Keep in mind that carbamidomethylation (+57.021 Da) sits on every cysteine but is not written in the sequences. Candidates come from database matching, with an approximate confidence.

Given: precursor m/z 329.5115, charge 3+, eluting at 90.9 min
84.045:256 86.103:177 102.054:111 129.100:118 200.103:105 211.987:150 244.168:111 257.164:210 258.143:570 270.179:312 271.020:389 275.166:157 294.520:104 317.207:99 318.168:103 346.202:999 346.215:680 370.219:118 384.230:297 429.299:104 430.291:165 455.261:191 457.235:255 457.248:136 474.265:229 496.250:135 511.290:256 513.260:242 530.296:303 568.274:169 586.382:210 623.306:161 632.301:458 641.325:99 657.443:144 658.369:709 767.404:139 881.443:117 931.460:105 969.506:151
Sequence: VGLNEQAQK (98%)
Modifications: none
Error: -6.7 ppm
Share of listed intensity explained: 38%
Bonds covered: 5 of 8
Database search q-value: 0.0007
Neutral mass: 985.513 Da
Residues whose order the peaks leave open: V1-L3, Q8-K9
Assignments:
84.045 256 imm E-H2O
86.103 177 ?
102.054 111 imm E
129.100 118 a2
200.103 105 ?
211.987 150 ?
244.168 111 ?
257.164 210 ?
258.143 570 y2-NH3
270.179 312 b3
271.020 389 ?
275.166 157 y2
294.520 104 ?
317.207 99 ?
318.168 103 ?
346.202 999 ?
346.215 680 y3
370.219 118 ?
384.230 297 b4
429.299 104 ?
430.291 165 ?
455.261 191 ?
457.235 255 y4-NH3
457.248 136 ?
474.265 229 y4
496.250 135 b5-NH3
511.290 256 ?
513.260 242 b5
530.296 303 ?
568.274 169 ?
586.382 210 ?
623.306 161 b6-H2O
632.301 458 ?
641.325 99 b6
657.443 144 ?
658.369 709 ?
767.404 139 ?
881.443 117 ?
931.460 105 ?
969.506 151 ?

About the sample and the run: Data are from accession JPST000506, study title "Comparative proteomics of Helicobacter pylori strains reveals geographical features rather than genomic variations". The sample: organism: Helicobacter pylori. Digestion of the proteins employed trypsin.